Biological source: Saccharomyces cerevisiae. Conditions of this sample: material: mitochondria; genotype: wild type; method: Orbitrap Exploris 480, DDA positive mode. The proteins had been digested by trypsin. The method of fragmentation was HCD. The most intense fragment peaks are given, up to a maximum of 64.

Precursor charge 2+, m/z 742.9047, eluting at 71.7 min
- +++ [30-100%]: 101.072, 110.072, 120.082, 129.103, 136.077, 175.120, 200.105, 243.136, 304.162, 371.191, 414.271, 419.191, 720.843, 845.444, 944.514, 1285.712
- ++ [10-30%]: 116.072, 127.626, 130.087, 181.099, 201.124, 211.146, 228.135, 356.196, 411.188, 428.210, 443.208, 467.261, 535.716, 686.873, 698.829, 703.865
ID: AQLDLVIEALN[Deamidated]ER
Certainty: 0.99
Mods: deamidation on N11; Theoretical neutral mass: 1483.7882 Da; Precursor error: +4.5 ppm; Explained intensity: 39%; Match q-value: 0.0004; Taxon: Saccharomyces cerevisiae; Residues whose order the peaks leave open: A1-Q2, L3-L5, I7-L10
Fragment ions: 304.16 is y2+ | 200.11 is b2+ | 175.12 is y1+ | 101.07 is imm. Q | 845.44 is y7+ | 944.51 is y8+ | 1285.71 is y11+ | 419.19 is y3+ | 411.19 is b4-NH3+